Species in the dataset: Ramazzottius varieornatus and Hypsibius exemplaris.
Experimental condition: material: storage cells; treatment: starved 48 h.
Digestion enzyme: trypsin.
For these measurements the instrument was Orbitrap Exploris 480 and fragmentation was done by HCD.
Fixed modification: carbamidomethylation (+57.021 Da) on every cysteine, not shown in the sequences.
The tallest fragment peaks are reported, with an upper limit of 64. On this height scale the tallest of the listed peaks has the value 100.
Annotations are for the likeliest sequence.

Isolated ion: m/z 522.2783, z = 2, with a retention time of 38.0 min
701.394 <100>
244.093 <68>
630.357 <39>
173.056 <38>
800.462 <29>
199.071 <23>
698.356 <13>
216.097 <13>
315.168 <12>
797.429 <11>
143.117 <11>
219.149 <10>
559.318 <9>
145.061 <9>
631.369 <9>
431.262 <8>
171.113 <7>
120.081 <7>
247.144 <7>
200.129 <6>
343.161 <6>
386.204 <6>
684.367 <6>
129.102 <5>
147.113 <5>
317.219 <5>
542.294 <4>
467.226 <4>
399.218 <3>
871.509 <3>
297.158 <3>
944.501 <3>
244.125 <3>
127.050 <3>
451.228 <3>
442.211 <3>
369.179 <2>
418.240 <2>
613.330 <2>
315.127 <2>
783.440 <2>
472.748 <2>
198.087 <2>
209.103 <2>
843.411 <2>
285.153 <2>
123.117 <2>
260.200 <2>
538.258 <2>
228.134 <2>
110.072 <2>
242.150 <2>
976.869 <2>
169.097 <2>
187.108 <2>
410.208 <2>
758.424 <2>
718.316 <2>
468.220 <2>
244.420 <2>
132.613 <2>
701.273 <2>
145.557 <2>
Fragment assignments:
129.102 → y(1)-H2O
143.117 → internal AV-CO
145.061 → a(2)
147.113 → y(1)
171.113 → internal AV
173.056 → b(2)
216.097 → a(3)
228.134 → internal GAV
242.150 → internal AVA
244.093 → b(3)
260.200 → y(2)
315.168 → a(4)
317.219 → y(3)
343.161 → b(4)
431.262 → y(4)
467.226 → b(6)-H2O
542.294 → y(5)-NH3
559.318 → y(5)
613.330 → y(6)-NH3
630.357 → y(6)
684.367 → y(7)-NH3
701.394 → y(7)
783.440 → y(8)-NH3
800.462 → y(8)
Proposed peptide: N[Deamidated]GAVAAQNGLK (confidence 98%)
Mods: deamidation on N1 | Theoretical neutral mass: 1042.5407 Da | Matched intensity: 71% | Backbone bonds with an ion: 9 of 10 | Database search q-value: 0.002 | Protein: Vitellogenin (RvY_01318-1, A0A1D1UN12) | Observed mass: 1042.542 Da